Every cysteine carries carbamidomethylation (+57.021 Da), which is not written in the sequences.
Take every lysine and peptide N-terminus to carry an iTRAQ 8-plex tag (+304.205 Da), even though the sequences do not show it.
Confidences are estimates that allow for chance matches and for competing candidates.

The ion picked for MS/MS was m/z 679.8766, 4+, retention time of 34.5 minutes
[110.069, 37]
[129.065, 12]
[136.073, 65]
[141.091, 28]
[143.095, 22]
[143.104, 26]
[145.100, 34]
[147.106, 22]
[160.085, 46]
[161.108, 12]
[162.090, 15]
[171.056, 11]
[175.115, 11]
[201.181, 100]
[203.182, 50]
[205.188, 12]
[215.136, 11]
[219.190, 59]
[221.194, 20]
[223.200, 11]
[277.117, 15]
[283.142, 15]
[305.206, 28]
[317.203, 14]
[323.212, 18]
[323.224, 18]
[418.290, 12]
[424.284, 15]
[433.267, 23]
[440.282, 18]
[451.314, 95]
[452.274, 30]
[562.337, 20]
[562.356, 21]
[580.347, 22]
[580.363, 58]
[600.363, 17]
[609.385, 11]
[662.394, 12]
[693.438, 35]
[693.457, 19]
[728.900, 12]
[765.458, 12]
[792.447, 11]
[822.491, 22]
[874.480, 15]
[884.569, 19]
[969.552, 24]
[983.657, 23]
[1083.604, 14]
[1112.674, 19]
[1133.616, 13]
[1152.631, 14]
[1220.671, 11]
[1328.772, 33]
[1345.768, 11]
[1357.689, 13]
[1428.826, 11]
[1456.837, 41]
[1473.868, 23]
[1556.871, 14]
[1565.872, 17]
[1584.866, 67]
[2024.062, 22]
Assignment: FKVESEQQYFEIEK
Reliability: very high
Other candidates: none
Modified residues: only the fixed ones
Elemental formula: C104[13C]21H194N27[15N]3O36
Explained intensity: 42%
Cleavages seen: 13 of 13
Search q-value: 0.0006
Species: Mus musculus
Precursor neutral mass: 2715.477 Da
Residues whose order the peaks leave open: none
Peak assignments: 136.073 is imm Y, 277.117 is internal FE, 424.284 is a1, 451.314 is y1, 452.274 is b1, 562.356 is y2-H2O, 580.363 is y2, 600.363 is b5 2+, 693.438 is y3, 822.491 is y4, 874.480 is b9 2+, 884.569 is b2, 969.552 is y5, 983.657 is b3, 1112.674 is b4, 1133.616 is b13 2+, 1328.772 is b6, 1428.826 is a7, 1456.837 is b7, 1584.866 is b8, 2024.062 is b11

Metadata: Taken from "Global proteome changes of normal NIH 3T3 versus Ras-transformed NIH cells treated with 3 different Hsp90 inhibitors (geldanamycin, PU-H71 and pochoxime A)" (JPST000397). Organism: Mus musculus. Conditions of this sample: material: cultured fibroblast cells; time: 24 h treatment; medium: DMEM with 10% fetal bovine serum; mixed in run: normal NIH-3T3 and Ras-transformed NIH-3T3 cells treated with vehicle (DMSO), geldanamycin, PU-H71 or pochoxime A. Digested with trypsin. Acquisition instrument: TripleTOF 5600.